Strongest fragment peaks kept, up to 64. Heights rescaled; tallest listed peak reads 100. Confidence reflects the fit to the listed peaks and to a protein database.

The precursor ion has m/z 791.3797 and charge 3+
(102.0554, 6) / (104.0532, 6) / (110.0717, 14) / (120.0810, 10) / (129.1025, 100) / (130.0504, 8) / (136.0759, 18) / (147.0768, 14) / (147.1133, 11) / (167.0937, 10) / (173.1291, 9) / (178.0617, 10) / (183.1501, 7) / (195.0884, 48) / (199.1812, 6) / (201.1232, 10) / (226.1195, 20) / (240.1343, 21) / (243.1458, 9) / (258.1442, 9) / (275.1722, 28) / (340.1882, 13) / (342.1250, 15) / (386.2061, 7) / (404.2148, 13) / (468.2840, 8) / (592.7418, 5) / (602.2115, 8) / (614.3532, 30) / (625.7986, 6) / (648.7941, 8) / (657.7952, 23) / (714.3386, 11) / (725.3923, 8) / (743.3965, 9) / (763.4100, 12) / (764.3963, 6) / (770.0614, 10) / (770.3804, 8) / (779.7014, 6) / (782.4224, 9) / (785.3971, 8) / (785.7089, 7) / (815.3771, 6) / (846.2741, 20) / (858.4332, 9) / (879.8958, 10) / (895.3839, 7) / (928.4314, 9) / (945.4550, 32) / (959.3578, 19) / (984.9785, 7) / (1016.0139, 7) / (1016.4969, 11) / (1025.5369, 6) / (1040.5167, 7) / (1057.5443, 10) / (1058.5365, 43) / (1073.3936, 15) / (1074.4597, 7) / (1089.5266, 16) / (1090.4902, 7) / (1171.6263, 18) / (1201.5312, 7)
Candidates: {"GHM[Oxidation]MEEDINKILSDEPIEKQ": 0.95}
PTMs: oxidation on M3
Calculated monoisotopic mass: 2371.1036 Da
Share of listed intensity explained: 62%
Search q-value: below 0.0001
Taxon: Methanococcus maripaludis
Precursor neutral mass: 2371.117 Da
Order taken from the database: G1-H2, M4-E5, E6-D7
Assignments: b2+ at 195.09, y9+ at 1058.54, y8+ at 945.46, y5+ at 614.35, y2+ at 275.17, b11++ at 657.80, b7+ at 846.27, b8+ at 959.36, y10+ at 1171.63, y18++ at 1089.53, b9+ at 1073.39, b3+ at 342.13, y1+ at 147.08, Imm-H at 110.07, y3+ at 404.21, internal-EPI at 340.19, b12++ at 714.34, b15++ at 879.90, a2+ at 167.09, internal-LS at 201.12, y2-NH3+ at 258.14, internal-NK at 243.15, internal-LS-CO at 173.13, y6+ at 743.40, b16++ at 928.43, y7+ at 858.43, y6-H2O+ at 725.39, internal-PIEK at 468.28, b5+ at 602.21, b11-H2O++ at 648.79, y1-NH3+ at 130.05, precursor-NH3+++ at 785.71, y3-H2O+ at 386.21, y17++ at 1016.01, y9-H2O+ at 1040.52, b14++ at 815.38, Imm-E at 102.06, Imm-M at 104.05, b10-NH3++ at 592.74

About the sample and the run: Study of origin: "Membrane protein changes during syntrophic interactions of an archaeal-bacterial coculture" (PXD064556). The study covers Nitratidesulfovibrio vulgaris str. Hildenborough and Methanococcus maripaludis S2. The sample: treatment: monoculture; material: whole cells; medium: CCMA medium, anaerobic, 37 °C; time: stationary phase. Enzyme: trypsin. Fragmentation was carried out by HCD, with Orbitrap Exploris 480 as the instrument.